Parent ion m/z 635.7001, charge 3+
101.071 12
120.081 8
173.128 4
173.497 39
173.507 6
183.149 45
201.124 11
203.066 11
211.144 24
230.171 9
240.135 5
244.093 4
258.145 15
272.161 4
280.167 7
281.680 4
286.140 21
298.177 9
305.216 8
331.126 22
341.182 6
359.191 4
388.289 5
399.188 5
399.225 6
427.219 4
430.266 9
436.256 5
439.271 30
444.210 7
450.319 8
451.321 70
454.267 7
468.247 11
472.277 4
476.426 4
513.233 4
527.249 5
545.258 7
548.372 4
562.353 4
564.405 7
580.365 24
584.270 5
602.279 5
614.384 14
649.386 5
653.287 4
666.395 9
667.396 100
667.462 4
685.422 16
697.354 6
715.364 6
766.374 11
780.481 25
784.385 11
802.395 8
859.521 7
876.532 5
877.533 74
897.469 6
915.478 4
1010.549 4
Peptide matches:
* SDQLTGLSLLPLSEK(+304.21) (99%)
Elemental formula: C78[13C]7H146N18[15N]2O28 | Theoretical neutral mass: 1904.0791 Da | Error: -0.3 ppm | Bonds covered: 13 of 14 | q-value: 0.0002 | Source protein: Plectin (Plec, Q9QXS1)
What each peak is: 667.396: y3 | 877.533: y5 | 451.321: y1 | 183.149: int LP-CO | 439.271: y5 2+ | 780.481: y4 | 580.365: y2 | 211.144: int LP | 331.126: b3 | 258.145: int GLS | 101.071: Q immonium | 784.385: b8-H2O | 201.124: int LS | 203.066: b2 | 298.177: int PLS | 430.266: y5-H2O 2+ | 802.395: b8 | 305.216: cleaved tag | 444.210: b4 | 545.258: b5 | 859.521: y5-H2O | 280.167: int PLS-H2O | 697.354: b7-H2O | 715.364: b7 | 897.469: b9-H2O | 527.249: b5-H2O | 584.270: b6-H2O | 649.386: y3-H2O | 240.135: int GLS-H2O | 602.279: b6 | 244.093: int DQ | 562.353: y2-H2O | 272.161: int LTG | 173.128: int LS-CO | 281.680: y2-H2O 2+ | 1010.549: b10-H2O | 915.478: b9 | 359.191: int TGLS | 427.219: int PLSE

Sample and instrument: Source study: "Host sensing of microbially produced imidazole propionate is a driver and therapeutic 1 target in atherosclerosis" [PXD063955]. Derived from Mus musculus. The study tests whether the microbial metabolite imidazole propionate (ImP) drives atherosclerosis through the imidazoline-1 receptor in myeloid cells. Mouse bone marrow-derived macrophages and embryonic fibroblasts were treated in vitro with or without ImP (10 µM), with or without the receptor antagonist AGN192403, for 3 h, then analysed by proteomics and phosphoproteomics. enzyme=trypsin. Tandem mass spectra were obtained on Orbitrap Fusion by means of HCD fragmentation.